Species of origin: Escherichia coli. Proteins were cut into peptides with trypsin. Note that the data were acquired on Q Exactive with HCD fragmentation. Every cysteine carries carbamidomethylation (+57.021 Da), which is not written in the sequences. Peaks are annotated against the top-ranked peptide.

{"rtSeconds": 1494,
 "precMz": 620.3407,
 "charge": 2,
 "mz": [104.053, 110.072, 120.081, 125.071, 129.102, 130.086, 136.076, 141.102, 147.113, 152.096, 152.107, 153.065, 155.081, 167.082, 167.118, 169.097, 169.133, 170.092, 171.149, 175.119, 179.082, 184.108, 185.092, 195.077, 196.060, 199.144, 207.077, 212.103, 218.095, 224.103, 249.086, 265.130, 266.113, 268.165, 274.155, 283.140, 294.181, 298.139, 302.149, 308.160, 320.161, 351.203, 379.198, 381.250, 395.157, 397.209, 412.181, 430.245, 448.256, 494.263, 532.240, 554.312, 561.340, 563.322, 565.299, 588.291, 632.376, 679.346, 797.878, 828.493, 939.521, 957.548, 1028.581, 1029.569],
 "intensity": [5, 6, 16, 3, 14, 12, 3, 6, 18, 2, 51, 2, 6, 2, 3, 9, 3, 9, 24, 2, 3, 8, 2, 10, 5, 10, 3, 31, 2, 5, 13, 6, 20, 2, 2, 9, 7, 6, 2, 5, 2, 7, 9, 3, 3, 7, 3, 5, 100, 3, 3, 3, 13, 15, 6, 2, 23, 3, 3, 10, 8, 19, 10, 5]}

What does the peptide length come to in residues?
Length: 11 residues.

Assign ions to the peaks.
147.113 -> y1 +K | 294.181 -> y2 +F | 351.203 -> y3 +G | 448.256 -> y4 +P | 561.340 -> y5 +L | 632.376 -> y6 +A | 828.493 -> y7 +K(+68.03) | 957.548 -> y8 +E | 1028.581 -> y9 +A | 563.322 -> y10^2+ +P | 212.103 -> b2 +NP | 283.140 -> b3 +A | 412.181 -> b4 +E | 679.346 -> b6 +K(+68.03)A | 129.102 -> y1-18 | 130.086 -> y1-17 | 430.245 -> y4-18 | 939.521 -> y8-18 | 554.312 -> y10-18^2+ | 195.077 -> b2-17 | 265.130 -> b3-18 | 266.113 -> b3-17 | 395.157 -> b4-17 | 184.108 -> a2 | 141.102 -> PA-28 internal | 155.081 -> PG internal | 169.097 -> PA internal | 268.165 -> K(+68.03)A internal | 298.139 -> PAE internal | 302.149 -> PGF internal | 379.198 -> AEK(+68.03)-18 internal | 381.250 -> K(+68.03)AL internal | 397.209 -> AEK(+68.03) internal | 494.263 -> PAEK(+68.03) internal | 565.299 -> PAEK(+68.03)A internal | 120.081 -> Imm-F

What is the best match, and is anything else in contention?
NPAEK(+68.03)ALPGFK (confidence 0.99)

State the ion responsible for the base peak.
For m/z 448.256, the assignment is y4: the last 4 residues (PGFK), charge 1+.